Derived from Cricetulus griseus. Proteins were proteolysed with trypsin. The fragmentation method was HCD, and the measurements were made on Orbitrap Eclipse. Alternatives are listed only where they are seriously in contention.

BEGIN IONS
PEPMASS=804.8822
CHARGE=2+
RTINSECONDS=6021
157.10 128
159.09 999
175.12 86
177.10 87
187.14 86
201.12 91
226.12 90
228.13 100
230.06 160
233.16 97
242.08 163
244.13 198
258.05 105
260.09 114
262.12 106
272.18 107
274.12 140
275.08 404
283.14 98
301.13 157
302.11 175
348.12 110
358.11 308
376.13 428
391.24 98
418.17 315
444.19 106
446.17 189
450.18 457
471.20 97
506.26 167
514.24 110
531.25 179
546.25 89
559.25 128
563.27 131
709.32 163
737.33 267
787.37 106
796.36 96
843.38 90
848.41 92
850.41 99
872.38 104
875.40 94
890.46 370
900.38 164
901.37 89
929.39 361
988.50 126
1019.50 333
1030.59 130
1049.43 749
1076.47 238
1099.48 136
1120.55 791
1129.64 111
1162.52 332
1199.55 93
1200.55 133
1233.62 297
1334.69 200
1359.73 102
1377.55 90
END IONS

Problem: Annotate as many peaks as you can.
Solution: 391.24 = y3 | 506.26 = y4 | 890.46 = y8 | 1019.50 = y9 | 1120.55 = y10 | 1334.69 = y12 | 275.08 = b2 | 376.13 = b3 | 258.05 = b2-NH3 | 358.11 = b3-H2O | 471.20 = b4-H2O | 796.36 = prec-NH3++

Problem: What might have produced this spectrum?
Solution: C[Carbamidomethyl]NTLTEGDLVDLMK
Probability: 99%

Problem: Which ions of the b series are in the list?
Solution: b2 and b3.

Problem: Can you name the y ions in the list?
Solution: y3, y4, y8, y9, y10 and y12.

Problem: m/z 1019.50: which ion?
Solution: m/z 1019.50 corresponds to y9, i.e. the last 9 residues (EGDLVDLMK), charge 1+.